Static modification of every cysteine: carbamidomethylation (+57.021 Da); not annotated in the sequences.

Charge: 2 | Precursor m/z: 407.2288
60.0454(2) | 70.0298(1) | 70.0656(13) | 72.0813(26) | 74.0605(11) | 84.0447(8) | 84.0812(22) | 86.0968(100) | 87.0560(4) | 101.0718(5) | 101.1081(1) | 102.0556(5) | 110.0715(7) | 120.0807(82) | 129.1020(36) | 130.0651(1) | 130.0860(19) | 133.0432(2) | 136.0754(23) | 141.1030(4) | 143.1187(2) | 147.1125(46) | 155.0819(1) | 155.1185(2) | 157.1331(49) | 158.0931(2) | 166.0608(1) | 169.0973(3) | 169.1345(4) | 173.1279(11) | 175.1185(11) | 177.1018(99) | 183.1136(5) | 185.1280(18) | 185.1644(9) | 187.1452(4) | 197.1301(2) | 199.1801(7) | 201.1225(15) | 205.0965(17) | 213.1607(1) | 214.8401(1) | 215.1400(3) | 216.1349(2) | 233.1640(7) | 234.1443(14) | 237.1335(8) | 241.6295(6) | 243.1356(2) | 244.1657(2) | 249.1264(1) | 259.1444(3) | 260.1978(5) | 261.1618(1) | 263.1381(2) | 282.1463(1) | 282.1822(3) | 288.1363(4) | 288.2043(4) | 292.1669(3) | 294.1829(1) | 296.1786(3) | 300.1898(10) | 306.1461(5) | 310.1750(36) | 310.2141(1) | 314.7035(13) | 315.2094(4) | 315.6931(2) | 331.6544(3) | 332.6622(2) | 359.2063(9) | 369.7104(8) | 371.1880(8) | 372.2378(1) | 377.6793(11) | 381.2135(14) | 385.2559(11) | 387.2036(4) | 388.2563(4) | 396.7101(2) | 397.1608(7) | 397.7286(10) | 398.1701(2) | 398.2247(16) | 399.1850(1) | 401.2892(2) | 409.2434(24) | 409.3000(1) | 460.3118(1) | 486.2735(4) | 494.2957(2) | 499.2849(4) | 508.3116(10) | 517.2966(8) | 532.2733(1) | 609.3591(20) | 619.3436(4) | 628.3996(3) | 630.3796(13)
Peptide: GFTVVYK
Match confidence: confident
PTMs: none; Chemical formula: C40H60N8O10; Monoisotopic mass: 812.4432 Da; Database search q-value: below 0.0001; Protein match: Large ribosomal subunit protein eL28 (A0A7M7T695); Location: 61-67; Residues the ladder does not order: G1-F2
Annotation: {"72.08": "Imm-V", "74.06": "Imm-T", "84.08": "Imm-K-NH3", "101.11": "Imm-K", "120.08": "Imm-F", "129.10": "y1-H2O", "130.09": "y1-NH3", "136.08": "Imm-Y", "147.11": "y1", "173.13": "internal TV-CO", "177.10": "a2", "183.11": "internal TV-H2O", "201.12": "internal TV", "205.10": "b2", "263.14": "internal VY", "282.18": "internal TVV-H2O", "288.14": "b3-H2O", "292.17": "y2-H2O", "296.18": "y5-H2O^2+", "300.19": "internal TVV", "306.15": "b3", "310.18": "y2", "369.71": "y6-H2O^2+", "387.20": "b4-H2O", "398.22": "p-H2O^2+", "409.24": "y3", "486.27": "b5-H2O", "508.31": "y4", "609.36": "y5"}

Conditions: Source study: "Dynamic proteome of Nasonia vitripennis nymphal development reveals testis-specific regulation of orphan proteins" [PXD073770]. The material is from Nasonia vitripennis. Proteins were proteolysed with trypsin. MS used: Q Exactive HF.